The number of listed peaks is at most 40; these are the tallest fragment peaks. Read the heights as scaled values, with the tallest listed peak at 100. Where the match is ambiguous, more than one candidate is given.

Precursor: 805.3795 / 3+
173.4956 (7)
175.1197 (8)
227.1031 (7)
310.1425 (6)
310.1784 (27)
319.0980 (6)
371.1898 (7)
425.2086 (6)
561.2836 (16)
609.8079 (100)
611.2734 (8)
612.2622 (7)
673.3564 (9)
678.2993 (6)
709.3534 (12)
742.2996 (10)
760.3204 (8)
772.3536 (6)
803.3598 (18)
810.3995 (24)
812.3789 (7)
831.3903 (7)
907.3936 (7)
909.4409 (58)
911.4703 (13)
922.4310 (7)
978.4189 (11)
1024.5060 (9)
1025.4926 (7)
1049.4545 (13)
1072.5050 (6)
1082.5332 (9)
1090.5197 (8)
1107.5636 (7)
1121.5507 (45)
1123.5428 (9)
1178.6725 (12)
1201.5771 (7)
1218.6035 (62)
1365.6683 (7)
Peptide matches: {"EEIEQMFAAFPPDVTGNLDYK": "99%"}
Modifications: none
Monoisotopic mass: 2413.1148 Da
Share of listed intensity explained: 63%
Bonds covered: 11 of 20
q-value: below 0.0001
Interpreted peaks:
internal-PPD	310.14
y(2)	310.18
y(3)	425.21
y(10)(2+)	561.28
y(11)(2+)	609.81
b(5)-H2O	611.27
b(5)-NH3	612.26
y(6)	709.35
b(6)-H2O	742.30
b(6)	760.32
y(7)	810.40
b(7)	907.39
b(8)	978.42
y(9)	1024.51
b(9)	1049.45
y(10)	1121.55
y(11)-NH3	1201.58
y(11)	1218.60
y(12)	1365.67

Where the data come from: The biological material was derived from Sus scrofa. Sample details: material: vocal fold; treatment: decellularized. The peptides come from proteins digested with trypsin. The peptides were measured on Orbitrap Fusion.